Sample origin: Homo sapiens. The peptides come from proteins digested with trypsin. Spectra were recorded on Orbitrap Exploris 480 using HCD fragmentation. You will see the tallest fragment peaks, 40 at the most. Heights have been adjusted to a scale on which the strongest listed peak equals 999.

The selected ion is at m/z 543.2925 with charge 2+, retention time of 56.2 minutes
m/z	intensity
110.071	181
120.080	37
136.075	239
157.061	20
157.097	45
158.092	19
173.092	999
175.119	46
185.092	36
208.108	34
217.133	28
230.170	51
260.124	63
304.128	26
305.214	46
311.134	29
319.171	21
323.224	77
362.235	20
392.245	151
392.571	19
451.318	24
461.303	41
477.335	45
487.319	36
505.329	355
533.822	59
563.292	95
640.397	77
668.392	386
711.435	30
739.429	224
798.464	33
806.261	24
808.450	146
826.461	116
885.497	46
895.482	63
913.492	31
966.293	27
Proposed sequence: [TMTpro]-SLYASSPG (confidence 99%)
Modifications: a TMTpro tag on the N-terminus
Calculated monoisotopic mass: 1084.5725 Da
Mass error: -1.9 ppm
Share of listed intensity explained: 78%
Backbone bonds with an ion: 6 of 7
Organism: Homo sapiens
Measured neutral mass: 1084.570 Da
Residues whose order the peaks leave open: P7-G8
Identified fragments: imm(Y) at 136.075, internal SP-CO at 157.097, y_2 at 173.092, internal SP at 185.092, y_3 at 260.124, tag ion at 305.214, b_1 at 392.245, a_2 at 477.335, b_2-H2O at 487.319, b_2 at 505.329, a_3 at 640.397, b_3 at 668.392, a_4 at 711.435, b_4 at 739.429, a_5 at 798.464, b_5-H2O at 808.450, b_5 at 826.461, a_6 at 885.497, b_6-H2O at 895.482, b_6 at 913.492